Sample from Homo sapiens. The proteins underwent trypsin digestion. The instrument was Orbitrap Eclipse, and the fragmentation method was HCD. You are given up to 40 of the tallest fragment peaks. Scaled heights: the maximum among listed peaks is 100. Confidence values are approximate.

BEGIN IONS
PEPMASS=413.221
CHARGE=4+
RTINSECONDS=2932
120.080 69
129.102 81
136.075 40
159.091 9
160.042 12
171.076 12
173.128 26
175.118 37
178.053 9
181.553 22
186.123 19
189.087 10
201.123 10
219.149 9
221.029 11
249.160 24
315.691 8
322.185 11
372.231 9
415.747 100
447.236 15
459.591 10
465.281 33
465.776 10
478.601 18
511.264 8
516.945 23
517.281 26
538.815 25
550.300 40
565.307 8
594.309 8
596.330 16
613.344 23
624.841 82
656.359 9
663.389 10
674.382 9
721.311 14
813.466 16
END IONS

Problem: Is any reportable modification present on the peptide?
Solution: The answer is no.

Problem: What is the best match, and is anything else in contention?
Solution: TDGKGDFVSLALRDR
How sure: 99%

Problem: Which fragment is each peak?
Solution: 120.080 is imm(F), 173.128 is internal SL-CO, 175.118 is y1, 186.123 is internal GK, 189.087 is a2, 201.123 is internal SL, 315.691 is y5^2+, 372.231 is y6^2+, 415.747 is y7^2+, 459.591 is y12^3+, 465.281 is y8^2+, 478.601 is y13^3+, 516.945 is y14^3+, 517.281 is y14^3+ 13C, 538.815 is y9^2+, 594.309 is b12-NH3^2+, 596.330 is y10^2+, 613.344 is y5-NH3, 624.841 is y11^2+, 721.311 is b7, 813.466 is y7-NH3

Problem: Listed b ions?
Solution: b7.

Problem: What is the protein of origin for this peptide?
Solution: Agrin (AGRN, O00468), residues 1684 to 1698.